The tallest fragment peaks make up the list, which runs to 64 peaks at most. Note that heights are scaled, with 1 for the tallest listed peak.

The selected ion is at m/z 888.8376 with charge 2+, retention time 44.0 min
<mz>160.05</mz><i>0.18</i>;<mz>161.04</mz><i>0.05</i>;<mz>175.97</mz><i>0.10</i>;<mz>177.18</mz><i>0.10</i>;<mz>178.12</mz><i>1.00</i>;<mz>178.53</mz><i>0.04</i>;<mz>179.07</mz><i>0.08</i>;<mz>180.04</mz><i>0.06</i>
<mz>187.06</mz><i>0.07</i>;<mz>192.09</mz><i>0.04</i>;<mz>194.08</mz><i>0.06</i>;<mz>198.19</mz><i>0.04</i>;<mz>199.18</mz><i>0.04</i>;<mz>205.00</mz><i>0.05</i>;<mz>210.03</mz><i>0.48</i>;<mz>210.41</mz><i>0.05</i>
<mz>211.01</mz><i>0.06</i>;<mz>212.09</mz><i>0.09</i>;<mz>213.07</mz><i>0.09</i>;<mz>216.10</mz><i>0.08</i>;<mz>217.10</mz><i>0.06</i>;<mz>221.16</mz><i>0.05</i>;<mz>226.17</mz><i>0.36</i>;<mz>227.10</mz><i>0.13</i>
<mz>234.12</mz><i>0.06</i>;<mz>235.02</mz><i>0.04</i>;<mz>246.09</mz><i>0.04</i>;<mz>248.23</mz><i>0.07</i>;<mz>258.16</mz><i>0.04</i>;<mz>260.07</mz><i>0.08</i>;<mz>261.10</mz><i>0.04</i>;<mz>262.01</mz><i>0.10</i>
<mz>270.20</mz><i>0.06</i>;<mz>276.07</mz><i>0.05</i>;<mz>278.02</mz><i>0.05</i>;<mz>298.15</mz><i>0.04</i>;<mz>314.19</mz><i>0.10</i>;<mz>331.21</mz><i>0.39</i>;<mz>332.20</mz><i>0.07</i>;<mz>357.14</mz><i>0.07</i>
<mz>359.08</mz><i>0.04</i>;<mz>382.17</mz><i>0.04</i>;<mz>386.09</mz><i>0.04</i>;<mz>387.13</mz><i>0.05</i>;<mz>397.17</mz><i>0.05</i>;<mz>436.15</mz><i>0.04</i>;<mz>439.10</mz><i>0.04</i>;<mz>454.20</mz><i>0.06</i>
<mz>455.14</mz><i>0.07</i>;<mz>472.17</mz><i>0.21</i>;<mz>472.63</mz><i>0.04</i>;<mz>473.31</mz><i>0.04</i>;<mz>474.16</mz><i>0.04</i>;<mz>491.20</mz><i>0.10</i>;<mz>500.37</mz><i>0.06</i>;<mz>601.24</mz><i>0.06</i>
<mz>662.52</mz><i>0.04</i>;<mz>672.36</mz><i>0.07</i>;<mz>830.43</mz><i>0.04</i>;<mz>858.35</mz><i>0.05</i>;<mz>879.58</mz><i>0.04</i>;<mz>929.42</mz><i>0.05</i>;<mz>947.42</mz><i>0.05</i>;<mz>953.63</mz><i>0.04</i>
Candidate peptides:
  DC(+57.02)PDGSDEAPEIC(+57.02)PQS | 0.85
Mods: carbamidomethylation on C2 and carbamidomethylation on C13
Monoisotopic mass: 1775.6614 Da
Bond coverage: 5 of 15
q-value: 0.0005
Precursor neutral mass: 1775.661 Da
Cleavage: one end was not made by the enzyme
Peak labels:
234.12 → y2
331.21 → y3
491.20 → y4
830.43 → y7
276.07 → b2
947.42 → b9
216.10 → y2-18
314.19 → y3-17
258.16 → b2-18
858.35 → b8-18
929.42 → b9-18
248.23 → a2

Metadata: Peptides were generated by digestion with trypsin. These are HCD spectra. Fragment tolerance: 0.5 m/z.